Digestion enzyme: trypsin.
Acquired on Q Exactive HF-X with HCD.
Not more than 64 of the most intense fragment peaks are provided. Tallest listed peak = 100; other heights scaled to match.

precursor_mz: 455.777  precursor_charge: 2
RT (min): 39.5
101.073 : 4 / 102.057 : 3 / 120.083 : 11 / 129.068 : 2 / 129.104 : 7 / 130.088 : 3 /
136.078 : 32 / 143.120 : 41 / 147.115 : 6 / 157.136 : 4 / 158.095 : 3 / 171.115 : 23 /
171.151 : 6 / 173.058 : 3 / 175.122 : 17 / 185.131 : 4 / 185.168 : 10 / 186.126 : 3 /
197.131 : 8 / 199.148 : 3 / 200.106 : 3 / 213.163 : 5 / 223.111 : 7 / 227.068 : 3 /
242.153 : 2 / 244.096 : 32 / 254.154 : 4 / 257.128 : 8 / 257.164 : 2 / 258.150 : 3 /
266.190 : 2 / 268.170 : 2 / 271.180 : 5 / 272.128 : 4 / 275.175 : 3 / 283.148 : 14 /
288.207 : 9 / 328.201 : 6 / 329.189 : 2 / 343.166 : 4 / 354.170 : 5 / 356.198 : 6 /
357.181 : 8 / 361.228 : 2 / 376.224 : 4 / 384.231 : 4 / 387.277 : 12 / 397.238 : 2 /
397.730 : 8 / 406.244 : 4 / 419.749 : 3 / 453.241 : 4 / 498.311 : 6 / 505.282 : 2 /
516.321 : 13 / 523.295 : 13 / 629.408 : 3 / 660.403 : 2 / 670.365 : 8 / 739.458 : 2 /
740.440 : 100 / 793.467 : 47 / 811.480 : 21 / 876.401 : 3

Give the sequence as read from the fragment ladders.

Precursor (2+) at m/z 455.777: neutral mass 909.539 Da.

Take water plus a proton (19.018) as the start and read the y series from the C-terminus:
y1 175.122: +156.104 = R
y2 288.207: +113.085 = L/I
y3 387.277: +99.070 = V
y4 516.321: +129.044 = E
y5 629.408: +113.087 = L/I
y6 740.440: +111.032 = Q(-17.03)
y7 811.480: +71.040 = A
Taking the last y ion from MH+ leaves 99.07 = V

The assignment is VAQ(-17.03)IEVIR, and calculation gives its mass as 909.528 Da. The masses do not tell L from I, so that choice is not read from the ladders.

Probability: 90%
Fragment ions: 102.057 is imm(E), 143.120 is a2, 158.095 is y1-NH3, 171.115 is b2, 175.122 is y1, 185.168 is int(VI-CO), 213.163 is int(VI), 254.154 is a3, 271.180 is y2-NH3, 288.207 is y2, 354.170 is int(Q(-17.03)IE), 387.277 is y3, 397.238 is y7-H2O²⁺, 397.730 is y7-NH3²⁺, 406.244 is y7²⁺, 453.241 is int(Q(-17.03)IEV), 498.311 is y4-H2O, 516.321 is y4, 629.408 is y5, 740.440 is y6, 793.467 is y7-H2O, 811.480 is y7